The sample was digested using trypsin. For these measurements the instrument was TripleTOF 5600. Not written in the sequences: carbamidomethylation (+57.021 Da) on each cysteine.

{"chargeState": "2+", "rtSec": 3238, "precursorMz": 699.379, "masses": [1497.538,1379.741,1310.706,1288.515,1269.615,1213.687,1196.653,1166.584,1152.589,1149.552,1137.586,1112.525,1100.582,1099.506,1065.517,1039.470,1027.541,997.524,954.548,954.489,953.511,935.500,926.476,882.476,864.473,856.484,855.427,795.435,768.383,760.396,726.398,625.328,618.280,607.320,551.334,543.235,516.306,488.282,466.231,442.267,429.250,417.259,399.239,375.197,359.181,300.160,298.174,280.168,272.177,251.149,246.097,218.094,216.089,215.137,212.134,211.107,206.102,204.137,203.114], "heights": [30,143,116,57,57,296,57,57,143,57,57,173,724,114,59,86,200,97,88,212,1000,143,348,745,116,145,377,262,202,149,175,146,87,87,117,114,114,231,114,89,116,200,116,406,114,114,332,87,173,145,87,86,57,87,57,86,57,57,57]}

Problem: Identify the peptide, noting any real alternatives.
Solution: SPLFASGLHLGGNK (confidence 99%)

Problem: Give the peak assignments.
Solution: y4 (375.197) | y5 (488.282) | y6 (625.328) | y8 (795.435) | y9 (882.476) | y10 (953.511) | y11 (1100.582) | y12 (1213.687) | y13 (1310.706) | b3 (298.174) | b12 (1137.586) | y9-H2O (864.473) | y10-H2O (935.500) | y12-NH3 (1196.653) | b3-H2O (280.168) | int. LH (251.149) | int. PLFA (429.250)